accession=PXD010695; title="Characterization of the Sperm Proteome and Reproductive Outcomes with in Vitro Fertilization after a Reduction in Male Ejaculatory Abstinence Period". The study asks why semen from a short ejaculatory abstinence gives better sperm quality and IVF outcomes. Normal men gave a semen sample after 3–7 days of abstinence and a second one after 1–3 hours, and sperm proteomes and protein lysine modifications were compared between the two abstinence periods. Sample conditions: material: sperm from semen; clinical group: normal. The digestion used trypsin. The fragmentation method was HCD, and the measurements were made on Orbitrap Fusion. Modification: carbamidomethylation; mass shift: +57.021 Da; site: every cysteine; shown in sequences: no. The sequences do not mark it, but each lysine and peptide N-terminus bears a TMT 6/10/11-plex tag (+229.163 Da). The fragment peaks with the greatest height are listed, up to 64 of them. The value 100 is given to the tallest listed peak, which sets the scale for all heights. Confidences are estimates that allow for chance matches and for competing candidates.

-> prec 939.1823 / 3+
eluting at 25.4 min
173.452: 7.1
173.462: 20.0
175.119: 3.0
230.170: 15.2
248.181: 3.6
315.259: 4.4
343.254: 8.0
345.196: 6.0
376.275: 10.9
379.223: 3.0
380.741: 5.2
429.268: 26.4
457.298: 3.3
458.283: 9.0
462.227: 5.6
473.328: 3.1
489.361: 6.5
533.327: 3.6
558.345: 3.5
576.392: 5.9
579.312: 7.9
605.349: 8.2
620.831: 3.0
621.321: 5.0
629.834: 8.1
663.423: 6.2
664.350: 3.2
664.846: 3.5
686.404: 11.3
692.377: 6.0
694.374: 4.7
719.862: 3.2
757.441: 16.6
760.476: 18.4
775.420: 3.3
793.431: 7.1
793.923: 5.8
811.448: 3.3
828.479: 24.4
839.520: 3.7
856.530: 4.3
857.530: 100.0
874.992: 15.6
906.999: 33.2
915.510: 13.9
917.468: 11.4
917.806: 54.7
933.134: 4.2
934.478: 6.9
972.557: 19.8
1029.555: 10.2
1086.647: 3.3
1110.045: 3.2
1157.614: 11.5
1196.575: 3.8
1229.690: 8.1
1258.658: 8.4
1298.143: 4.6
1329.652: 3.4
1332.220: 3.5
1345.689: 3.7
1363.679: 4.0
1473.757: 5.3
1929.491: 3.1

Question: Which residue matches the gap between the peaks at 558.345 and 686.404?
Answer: The step is 128.059; glutamine (Q) has residue mass 128.059 and matches it.

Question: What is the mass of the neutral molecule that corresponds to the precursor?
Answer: Computed: 2814.525 Da. Method: (m/z − 1.00728) × 3.

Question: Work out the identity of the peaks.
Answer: 376.275 (y1 +K); 489.361 (y2 +L); 576.392 (y3 +S); 663.423 (y4 +S); 760.476 (y5 +P); 380.741 (y5^2+); 857.530 (y6 +P); 429.268 (y6^2+); 972.557 (y7 +D); 1229.690 (y10 +GSI); 343.254 (b1 +L); 457.298 (b2 +N); 558.345 (b3 +T); 686.404 (b4 +Q); 757.441 (b5 +A); 828.479 (b6 +A); 915.510 (b7 +S); 1029.555 (b8 +N); 1157.614 (b9 +Q); 1258.658 (b10 +T); 1345.689 (b11 +S); 1473.757 (b12 +Q); 839.520 (y6-H2O); 811.448 (b6-NH3); 315.259 (a1); 230.170 (whole tag)

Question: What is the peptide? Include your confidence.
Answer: LNTQAASNQTSQLGSIDPPSSLK
Certainty: confident

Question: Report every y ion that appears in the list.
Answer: y1, y2, y3, y4, y5, y6, y7 and y10.

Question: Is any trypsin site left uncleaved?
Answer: Zero missed sites.

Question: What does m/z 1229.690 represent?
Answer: That's y10 at m/z 1229.690, in other words the last 10 residues (GSIDPPSSLK), charge 1+.